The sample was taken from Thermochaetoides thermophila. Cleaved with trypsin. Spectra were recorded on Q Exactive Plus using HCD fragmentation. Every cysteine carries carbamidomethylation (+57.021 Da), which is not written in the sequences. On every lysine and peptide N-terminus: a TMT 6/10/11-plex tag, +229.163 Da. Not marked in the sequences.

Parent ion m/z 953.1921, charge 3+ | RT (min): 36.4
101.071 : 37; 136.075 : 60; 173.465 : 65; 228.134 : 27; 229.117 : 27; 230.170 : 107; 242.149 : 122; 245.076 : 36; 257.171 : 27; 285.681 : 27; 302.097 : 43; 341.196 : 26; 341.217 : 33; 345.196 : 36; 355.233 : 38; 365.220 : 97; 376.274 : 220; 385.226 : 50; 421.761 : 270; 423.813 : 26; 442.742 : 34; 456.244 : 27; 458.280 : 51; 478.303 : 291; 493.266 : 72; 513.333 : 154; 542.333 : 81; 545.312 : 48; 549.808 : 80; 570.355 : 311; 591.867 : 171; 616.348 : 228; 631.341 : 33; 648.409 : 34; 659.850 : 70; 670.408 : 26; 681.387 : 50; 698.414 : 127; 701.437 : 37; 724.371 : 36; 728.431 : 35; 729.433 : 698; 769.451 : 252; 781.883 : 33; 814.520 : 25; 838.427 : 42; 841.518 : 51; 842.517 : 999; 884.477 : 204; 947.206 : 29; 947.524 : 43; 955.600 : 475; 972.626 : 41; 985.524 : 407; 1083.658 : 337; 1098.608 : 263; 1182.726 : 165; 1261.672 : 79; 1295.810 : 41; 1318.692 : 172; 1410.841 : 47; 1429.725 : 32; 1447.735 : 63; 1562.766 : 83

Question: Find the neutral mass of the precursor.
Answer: A neutral mass of 2856.554 Da follows from (m/z − 1.00728) × 3.

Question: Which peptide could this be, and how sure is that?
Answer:
1) DISALLLQVLDEGYLTDAQGHK (confidence 99%)

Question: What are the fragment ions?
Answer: y1 (376.274), y2 (513.333), y2 2+ (257.171), y3 (570.355), y3 2+ (285.681), y4 (698.414), y5 (769.451), y5 2+ (385.226), y6 (884.477), y6 2+ (442.742), y7 (985.524), y7 2+ (493.266), y8 (1098.608), y8 2+ (549.808), y9 (1261.672), y9 2+ (631.341), y10 (1318.692), y10 2+ (659.850), y11 (1447.735), y11 2+ (724.371), y12 (1562.766), y12 2+ (781.883), y13 2+ (838.427), b1 (345.196), b2 (458.280), b3 (545.312), b4 (616.348), b5 (729.433), b6 (842.517), b7 (955.600), b8 (1083.658), b9 (1182.726), b10 (1295.810), b11 (1410.841), y4-NH3 (681.387), y4-NH3 2+ (341.196), y11-H2O (1429.725), a5 (701.437), a6 (814.520), p-NH3 3+ (947.524), internal-QV (228.134), internal-LD (229.117), internal-LQ (242.149), internal-DE (245.076), internal-DEG (302.097), internal-LQV (341.217), internal-LLQ (355.233), internal-QVLD (456.244), imm(Q) (101.071), imm(Y) (136.075), tag ion (230.170)

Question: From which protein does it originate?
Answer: Putative heat shock protein (CTHT_0058070, G0SCQ6, Chaetomium thermophilum), residues 605 to 626.

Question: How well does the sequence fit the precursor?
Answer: The theoretical value, m/z 953.1952, yields a relative error of -3.3 ppm.